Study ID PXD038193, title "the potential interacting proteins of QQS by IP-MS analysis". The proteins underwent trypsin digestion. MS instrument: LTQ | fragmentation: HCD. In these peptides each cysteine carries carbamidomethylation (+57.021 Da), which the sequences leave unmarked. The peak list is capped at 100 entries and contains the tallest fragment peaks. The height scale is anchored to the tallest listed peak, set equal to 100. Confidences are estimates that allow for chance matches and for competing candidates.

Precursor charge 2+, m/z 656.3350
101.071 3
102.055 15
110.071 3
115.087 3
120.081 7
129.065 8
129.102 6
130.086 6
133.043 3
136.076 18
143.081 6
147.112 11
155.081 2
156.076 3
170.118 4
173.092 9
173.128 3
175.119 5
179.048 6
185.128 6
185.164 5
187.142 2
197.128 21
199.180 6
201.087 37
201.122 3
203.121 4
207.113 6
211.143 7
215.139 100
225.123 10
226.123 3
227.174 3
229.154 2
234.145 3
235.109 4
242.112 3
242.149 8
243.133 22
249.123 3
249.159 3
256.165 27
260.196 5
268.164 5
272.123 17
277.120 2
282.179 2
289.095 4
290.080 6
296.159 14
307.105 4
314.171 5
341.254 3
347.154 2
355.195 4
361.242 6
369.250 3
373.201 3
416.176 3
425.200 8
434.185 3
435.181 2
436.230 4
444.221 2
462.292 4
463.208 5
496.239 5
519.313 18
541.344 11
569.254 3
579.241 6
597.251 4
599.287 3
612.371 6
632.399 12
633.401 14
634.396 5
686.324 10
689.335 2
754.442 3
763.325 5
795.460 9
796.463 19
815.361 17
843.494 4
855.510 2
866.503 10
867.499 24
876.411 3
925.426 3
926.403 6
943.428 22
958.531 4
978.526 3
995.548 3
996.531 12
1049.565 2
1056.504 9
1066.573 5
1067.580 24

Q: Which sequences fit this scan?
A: AALLQESYGGFR - 0.99

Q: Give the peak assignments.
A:
101.071 → imm. Q
102.055 → imm. E
115.087 → a2
120.081 → imm. F
136.076 → imm. Y
143.081 → b2
175.119 → y1
256.165 → b3
341.254 → a4
369.250 → b4
436.230 → y4
463.208 → y8-H2O++
599.287 → y5
686.324 → y6
815.361 → y7
925.426 → y8-H2O
926.403 → y8-NH3
943.428 → y8
1056.504 → y9

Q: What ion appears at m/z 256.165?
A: That's b3 at m/z 256.165, in other words the first 3 residues (AAL), charge 1+.

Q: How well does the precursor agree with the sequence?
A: Calculated m/z: 656.3382; error: -4.9 ppm.